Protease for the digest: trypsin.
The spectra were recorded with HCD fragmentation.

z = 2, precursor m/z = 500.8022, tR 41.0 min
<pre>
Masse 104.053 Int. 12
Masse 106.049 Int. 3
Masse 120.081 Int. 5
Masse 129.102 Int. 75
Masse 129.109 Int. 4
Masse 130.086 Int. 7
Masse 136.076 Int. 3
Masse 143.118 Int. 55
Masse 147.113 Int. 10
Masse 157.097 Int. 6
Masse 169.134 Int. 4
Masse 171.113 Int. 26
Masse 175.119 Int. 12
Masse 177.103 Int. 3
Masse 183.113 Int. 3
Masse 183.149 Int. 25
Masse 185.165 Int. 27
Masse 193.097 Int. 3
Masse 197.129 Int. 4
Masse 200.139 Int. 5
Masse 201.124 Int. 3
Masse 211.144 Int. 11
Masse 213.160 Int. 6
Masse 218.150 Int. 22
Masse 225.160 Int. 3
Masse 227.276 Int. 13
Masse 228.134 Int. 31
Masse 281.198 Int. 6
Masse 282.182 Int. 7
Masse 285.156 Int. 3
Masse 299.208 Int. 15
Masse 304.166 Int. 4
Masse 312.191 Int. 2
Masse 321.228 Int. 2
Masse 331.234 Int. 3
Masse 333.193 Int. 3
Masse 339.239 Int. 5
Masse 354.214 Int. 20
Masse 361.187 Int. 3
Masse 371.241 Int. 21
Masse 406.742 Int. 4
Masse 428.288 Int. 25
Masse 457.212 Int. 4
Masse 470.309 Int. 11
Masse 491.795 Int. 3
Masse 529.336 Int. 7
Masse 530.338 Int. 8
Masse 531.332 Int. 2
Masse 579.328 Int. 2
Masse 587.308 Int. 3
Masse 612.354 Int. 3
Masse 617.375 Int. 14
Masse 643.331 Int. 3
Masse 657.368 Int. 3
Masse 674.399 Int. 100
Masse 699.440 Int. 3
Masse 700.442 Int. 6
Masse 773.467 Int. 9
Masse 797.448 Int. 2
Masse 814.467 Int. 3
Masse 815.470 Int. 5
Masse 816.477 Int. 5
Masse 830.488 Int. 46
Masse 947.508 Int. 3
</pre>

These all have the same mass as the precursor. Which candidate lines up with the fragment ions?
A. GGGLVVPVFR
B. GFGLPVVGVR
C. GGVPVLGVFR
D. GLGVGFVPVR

D
Matched b and y ions: 3 for A, 2 for B, 1 for C and 9 for D.

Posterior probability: 99%
Annotated peaks: 120.081 immonium F, 129.102 internal GV-CO, 143.118 a2, 157.097 internal GV, 169.134 internal VP-CO, 171.113 b2, 175.119 y1, 197.129 internal VP, 200.139 a3, 228.134 b3, 304.166 internal VGF, 354.214 y3-NH3, 361.187 internal GVGF, 371.241 y3, 470.309 y4, 491.795 parent-H2O^2+, 612.354 b7-H2O, 617.375 y5, 657.368 y6-NH3, 674.399 y6, 773.467 y7, 830.488 y8